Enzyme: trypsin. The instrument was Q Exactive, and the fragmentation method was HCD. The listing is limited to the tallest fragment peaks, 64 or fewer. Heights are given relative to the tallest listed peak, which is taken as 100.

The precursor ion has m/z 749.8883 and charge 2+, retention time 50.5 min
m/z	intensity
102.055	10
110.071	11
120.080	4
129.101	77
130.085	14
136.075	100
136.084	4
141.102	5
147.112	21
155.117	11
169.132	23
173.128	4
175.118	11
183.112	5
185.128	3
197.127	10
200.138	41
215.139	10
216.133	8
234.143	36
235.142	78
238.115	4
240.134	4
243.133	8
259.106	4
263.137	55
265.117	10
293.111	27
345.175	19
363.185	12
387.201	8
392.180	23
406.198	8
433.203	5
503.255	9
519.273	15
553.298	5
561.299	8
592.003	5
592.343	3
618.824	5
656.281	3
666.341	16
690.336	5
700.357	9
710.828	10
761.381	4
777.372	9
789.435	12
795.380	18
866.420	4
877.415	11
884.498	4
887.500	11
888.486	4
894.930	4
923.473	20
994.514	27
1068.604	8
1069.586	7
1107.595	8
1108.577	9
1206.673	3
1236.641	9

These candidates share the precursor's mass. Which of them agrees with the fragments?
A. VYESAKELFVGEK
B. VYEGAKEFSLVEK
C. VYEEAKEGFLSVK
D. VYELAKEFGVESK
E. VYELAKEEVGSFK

(D)
Matches (b and y ions) = 7 for A, 8 for B, 7 for C, 14 for D and 11 for E.

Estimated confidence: near certain
Fragment matches:
136.08: Y immonium
235.14: a2
129.10: y1-H2O
263.14: b2
200.14: internal-AK
234.14: y2
994.51: y9
293.11: internal-YE
392.18: b3
147.11: y1
923.47: y8
345.18: y3-H2O
795.38: y7
666.34: y6
519.27: y5
130.09: y1-NH3
363.19: y3
265.12: internal-YE-CO
215.14: internal-EL-CO
102.06: E immonium
1236.64: y11
777.37: y7-H2O
700.36: y12²⁺
243.13: internal-EL
1107.60: y10
216.13: y2-H2O
618.82: y11²⁺
433.20: internal-EFGV
120.08: F immonium
185.13: internal-LA